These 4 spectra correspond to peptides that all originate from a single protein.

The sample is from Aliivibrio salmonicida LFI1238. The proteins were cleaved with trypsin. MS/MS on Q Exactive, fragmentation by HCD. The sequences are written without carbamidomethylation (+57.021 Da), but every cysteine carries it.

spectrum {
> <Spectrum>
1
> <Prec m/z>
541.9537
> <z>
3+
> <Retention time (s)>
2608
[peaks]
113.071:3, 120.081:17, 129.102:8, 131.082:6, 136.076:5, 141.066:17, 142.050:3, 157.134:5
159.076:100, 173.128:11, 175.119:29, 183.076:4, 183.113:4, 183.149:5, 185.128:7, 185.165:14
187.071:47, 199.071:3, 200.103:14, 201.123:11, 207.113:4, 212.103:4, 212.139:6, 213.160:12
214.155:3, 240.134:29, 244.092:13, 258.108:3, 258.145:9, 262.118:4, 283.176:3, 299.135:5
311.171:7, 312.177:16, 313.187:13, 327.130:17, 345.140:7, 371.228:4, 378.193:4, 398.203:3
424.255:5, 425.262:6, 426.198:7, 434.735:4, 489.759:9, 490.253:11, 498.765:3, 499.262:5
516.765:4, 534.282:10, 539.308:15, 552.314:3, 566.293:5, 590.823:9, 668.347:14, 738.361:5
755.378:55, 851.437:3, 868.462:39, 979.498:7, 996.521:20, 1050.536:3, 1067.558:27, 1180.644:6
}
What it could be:
1. DAGTVLAQLSENLHR (prob. 99%)
Fragment matches:
LA-CO internal: 157.134
a2: 159.076
TV-CO internal: 173.128
y1: 175.119
TV-H2O internal: 183.113
LA internal: 185.128
VL-CO internal: 185.165
b2: 187.071
AQ internal: 200.103
TV internal: 201.123
VL internal: 213.160
GTV-H2O internal: 240.134
b3: 244.092
GTV internal: 258.145
y2: 312.177
LAQ internal: 313.187
b4-H2O: 327.130
b4: 345.140
GTVL internal: 371.228
y6^2: 378.193
y3: 425.262
b5-H2O: 426.198
y7^2: 434.735
y8-H2O^2: 489.759
y8-NH3^2: 490.253
y8^2: 498.765
y9^2: 534.282
y4: 539.308
y10^2: 590.823
y5: 668.347
y6: 755.378
y7-NH3: 851.437
y7: 868.462
y8-NH3: 979.498
y8: 996.521
y9-NH3: 1050.536
y9: 1067.558
y10: 1180.644

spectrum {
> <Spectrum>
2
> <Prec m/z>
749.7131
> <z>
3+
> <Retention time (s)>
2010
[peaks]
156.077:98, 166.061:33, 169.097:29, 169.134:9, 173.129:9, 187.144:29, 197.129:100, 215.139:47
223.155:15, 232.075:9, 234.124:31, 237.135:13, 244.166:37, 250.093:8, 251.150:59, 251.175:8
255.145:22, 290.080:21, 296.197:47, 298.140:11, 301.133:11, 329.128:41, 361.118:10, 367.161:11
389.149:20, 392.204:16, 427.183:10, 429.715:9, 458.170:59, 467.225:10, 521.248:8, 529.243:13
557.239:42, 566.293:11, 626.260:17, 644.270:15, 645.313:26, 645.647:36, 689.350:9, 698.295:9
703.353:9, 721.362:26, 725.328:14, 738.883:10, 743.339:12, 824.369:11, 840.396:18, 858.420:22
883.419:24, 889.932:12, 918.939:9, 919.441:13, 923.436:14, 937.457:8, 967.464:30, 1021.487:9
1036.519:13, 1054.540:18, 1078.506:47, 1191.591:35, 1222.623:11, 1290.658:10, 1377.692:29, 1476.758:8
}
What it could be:
1. LTVPACEVSVIGYHSLEHVH (prob. 99%)
Fragment matches:
y1: 156.077
PA internal: 169.097
a2: 187.144
b2-H2O: 197.129
b2: 215.139
AC internal: 232.075
y2-H2O: 237.135
y2: 255.145
CE internal: 290.080
b3-H2O: 296.197
PAC internal: 329.128
ACE internal: 361.118
CEV internal: 389.149
y3: 392.204
y7^2: 429.715
PACE internal: 458.170
HSLE internal: 467.225
y4: 521.248
PACEV internal: 557.239
PACEVS internal: 644.270
y17^3: 645.313
y17^3 isotope: 645.647
y12^2: 689.350
y6-H2O: 703.353
y6: 721.362
y13^2: 738.883
y7: 858.420
y15^2: 883.419
y16^2: 918.939
y16^2 isotope: 919.441
y17^2: 967.464
y8: 1021.487
y9: 1078.506
y10: 1191.591
y11: 1290.658
y12: 1377.692
y13: 1476.758

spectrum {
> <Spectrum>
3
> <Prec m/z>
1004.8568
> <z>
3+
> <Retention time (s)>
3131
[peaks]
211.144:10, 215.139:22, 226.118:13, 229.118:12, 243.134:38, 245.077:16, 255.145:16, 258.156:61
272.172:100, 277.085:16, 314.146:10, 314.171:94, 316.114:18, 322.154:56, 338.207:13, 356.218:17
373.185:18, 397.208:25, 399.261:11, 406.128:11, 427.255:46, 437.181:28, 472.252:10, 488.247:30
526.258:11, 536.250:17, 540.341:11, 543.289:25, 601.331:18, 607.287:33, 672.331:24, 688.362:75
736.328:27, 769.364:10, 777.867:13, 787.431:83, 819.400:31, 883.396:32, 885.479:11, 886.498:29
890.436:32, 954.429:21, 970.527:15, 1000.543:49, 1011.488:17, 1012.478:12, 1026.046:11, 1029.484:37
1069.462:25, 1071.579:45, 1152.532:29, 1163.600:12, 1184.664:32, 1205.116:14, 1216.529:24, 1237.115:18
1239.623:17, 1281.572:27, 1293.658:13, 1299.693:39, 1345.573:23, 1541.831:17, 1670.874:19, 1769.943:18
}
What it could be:
1. ALELLM(ox)EEQGIVENKDLANVVSLSEPR (prob. 99%)
Fragment matches:
LE-CO internal: 215.139
VE internal: 229.118
LE internal: 243.134
y2-NH3: 255.145
y2: 272.172
M(ox)E internal: 277.085
b3: 314.171
LEL-H2O internal: 338.207
LEL internal: 356.218
a4: 399.261
M(ox)EE internal: 406.128
b4: 427.255
y4: 488.247
b5: 540.341
y5: 601.331
y6: 688.362
y7: 787.431
y16^2: 885.479
y8: 886.498
y18^2: 970.527
y9: 1000.543
y19-NH3^2: 1026.046
y10: 1071.579
y21^2: 1163.600
y11: 1184.664
y22-CH4SO^2: 1205.116
y22^2: 1237.115
y23^2: 1293.658
y12: 1299.693
y14: 1541.831
y15: 1670.874
y16: 1769.943
Probable second peptide in the scan: ANQTELDKEPIADEIEFDAFEAVDM(ox)R (3+, m/z 1004.80): b3 314.146, y2 322.154, y3 437.181, y4 536.250, y5 607.287, y6 736.328, y7 883.396, y8 954.429, b9 1029.484, y9 1069.462, y10 1216.529, b11 1239.623, y11 1345.573

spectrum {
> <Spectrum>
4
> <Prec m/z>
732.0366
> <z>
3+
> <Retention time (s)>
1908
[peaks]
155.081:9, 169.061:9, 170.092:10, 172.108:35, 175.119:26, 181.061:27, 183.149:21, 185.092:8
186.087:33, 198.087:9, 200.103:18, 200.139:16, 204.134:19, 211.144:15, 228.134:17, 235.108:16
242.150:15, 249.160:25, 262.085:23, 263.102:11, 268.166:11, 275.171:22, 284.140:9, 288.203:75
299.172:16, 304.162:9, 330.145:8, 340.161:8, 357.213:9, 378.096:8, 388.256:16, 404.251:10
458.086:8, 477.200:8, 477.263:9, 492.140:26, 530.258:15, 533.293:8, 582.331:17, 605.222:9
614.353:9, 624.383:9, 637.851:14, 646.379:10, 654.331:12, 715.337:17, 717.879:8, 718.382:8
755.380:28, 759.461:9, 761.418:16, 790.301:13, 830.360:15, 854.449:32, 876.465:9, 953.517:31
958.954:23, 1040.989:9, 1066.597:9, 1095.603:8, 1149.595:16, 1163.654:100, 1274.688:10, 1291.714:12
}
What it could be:
1. NM(ox)DDIGQIQPIVVTHNDIR (prob. 99%)
Fragment matches:
y1: 175.119
PI-CO internal: 183.149
GQ internal: 186.087
b2-CH4SO: 198.087
PI internal: 211.144
QI internal: 242.150
b2: 262.085
y2: 288.203
IGQ internal: 299.172
M(ox)DD internal: 378.096
y8^2: 477.263
b4: 492.140
y10^2: 582.331
b5: 605.222
y11-NH3^2: 637.851
y5: 654.331
y6: 755.380
b7: 790.301
y7: 854.449
y8: 953.517
y9: 1066.597
y10: 1163.654
y11-NH3: 1274.688
y11: 1291.714

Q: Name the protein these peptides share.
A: Chromosome partitioning protein ParB (VSAL_I0059, B6EP08).

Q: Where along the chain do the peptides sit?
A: NMDDIGQIQPIVVTHNDIR (61-79), DAGTVLAQLSENLHR (108-122), ALELLMEEQGIVENKDLANVVSLSEPR (133-159), LTVPACEVSVIGYHSLEHVH (305-324).

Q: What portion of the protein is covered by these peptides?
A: Coverage: 81 of 324 residues, 25%.